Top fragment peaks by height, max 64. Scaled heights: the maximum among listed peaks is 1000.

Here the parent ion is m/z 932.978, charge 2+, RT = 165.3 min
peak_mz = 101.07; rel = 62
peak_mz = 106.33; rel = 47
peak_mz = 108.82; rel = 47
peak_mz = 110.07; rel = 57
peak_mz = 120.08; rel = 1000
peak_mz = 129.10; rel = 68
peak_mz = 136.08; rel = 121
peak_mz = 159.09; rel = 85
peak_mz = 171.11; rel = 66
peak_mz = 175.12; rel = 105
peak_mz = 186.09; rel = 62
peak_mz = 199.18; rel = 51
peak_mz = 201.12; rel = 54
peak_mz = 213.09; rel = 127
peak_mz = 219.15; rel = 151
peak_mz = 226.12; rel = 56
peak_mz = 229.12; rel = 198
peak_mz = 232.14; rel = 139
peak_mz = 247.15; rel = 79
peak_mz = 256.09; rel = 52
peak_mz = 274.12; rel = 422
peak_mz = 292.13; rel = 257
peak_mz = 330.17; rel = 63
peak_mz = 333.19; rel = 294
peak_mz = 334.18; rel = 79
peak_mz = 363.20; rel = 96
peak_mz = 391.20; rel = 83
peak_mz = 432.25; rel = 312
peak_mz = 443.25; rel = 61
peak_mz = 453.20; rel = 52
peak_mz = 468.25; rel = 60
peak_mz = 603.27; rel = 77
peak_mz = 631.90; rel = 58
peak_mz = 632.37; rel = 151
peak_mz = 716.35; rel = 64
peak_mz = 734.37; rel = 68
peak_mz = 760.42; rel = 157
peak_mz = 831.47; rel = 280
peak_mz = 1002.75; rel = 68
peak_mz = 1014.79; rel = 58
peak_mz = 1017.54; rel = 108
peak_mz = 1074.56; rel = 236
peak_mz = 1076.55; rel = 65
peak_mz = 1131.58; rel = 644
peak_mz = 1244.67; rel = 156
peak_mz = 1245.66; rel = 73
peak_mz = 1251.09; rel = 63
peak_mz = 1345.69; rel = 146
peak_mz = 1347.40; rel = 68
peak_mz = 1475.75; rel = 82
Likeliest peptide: GSFVETLGGWAQTVVTGR [0.99]
Modified residues: none | Formula: C83H129N23O26 | Share of listed intensity explained: 78% | Bonds covered: 13 of 17 | Protein: Acetyl-CoA carboxylase (DASC09_011690, A0AAV5QGQ6)
Assignments:
* 175.12 = y1
* 232.14 = y2
* 333.19 = y3
* 432.25 = y4
* 632.37 = y6
* 760.42 = y7
* 831.47 = y8
* 1017.54 = y9
* 1074.56 = y10
* 1131.58 = y11
* 1244.67 = y12
* 292.13 = b3
* 391.20 = b4
* 734.37 = b7
* 274.12 = b3-H2O
* 603.27 = b6-H2O
* 716.35 = b7-H2O
* 363.20 = a4
* 171.11 = int. LG
* 201.12 = int. TV
* 219.15 = int. FV-CO
* 229.12 = int. VE
* 247.15 = int. FV
* 330.17 = int. VET
* 443.25 = int. VETL
* 101.07 = imm Q
* 120.08 = imm F
* 159.09 = imm W

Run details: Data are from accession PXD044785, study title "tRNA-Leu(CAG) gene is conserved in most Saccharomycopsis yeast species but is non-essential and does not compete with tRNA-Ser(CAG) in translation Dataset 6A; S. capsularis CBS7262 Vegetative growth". Species: Saccharomycopsis capsularis. The sample: strain: CBS7262; material: cells; time: vegetative growth, 3 days; medium: YPD agar. The protein sample was treated with trypsin for digestion. MS/MS on Q Exactive, fragmentation by HCD.